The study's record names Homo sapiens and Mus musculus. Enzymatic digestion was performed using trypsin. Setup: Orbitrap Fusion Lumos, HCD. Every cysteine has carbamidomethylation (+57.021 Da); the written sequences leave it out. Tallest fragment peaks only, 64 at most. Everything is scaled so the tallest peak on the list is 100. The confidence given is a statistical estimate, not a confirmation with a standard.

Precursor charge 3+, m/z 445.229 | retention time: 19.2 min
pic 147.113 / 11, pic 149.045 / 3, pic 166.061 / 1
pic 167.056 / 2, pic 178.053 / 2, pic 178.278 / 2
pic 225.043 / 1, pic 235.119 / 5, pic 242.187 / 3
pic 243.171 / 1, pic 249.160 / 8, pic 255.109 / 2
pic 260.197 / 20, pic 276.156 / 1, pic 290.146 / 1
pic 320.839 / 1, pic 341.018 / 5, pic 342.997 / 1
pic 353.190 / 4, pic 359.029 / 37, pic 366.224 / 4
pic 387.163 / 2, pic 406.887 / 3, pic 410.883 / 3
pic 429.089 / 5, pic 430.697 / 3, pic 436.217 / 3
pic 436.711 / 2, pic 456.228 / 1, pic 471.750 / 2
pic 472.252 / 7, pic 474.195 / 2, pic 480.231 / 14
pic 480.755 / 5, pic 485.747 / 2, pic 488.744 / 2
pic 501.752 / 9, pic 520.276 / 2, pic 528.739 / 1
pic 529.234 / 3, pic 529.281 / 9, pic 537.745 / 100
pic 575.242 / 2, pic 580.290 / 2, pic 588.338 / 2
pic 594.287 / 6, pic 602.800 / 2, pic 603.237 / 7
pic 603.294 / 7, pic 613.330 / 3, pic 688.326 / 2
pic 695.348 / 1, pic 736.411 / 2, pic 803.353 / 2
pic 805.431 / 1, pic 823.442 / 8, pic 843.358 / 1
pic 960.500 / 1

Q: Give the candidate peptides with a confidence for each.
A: DRDSETRVDLK
ID confidence: very strong
Competing matches: none

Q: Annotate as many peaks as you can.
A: y1 = 147.11 | y2 = 260.20 | y6++ = 366.22 | y10+++ = 406.89 | b3 = 387.16 | b4 = 474.20 | b5 = 603.24 | b7++ = 430.70 | b8++ = 480.23 | b9++ = 537.75 | b10++ = 594.29 | y2-H2O = 242.19 | y2-NH3 = 243.17 | b2-NH3 = 255.11 | b7-NH3 = 843.36 | b9-H2O++ = 528.74 | b9-NH3++ = 529.23 | a5 = 575.24 | internal-TRVD = 472.25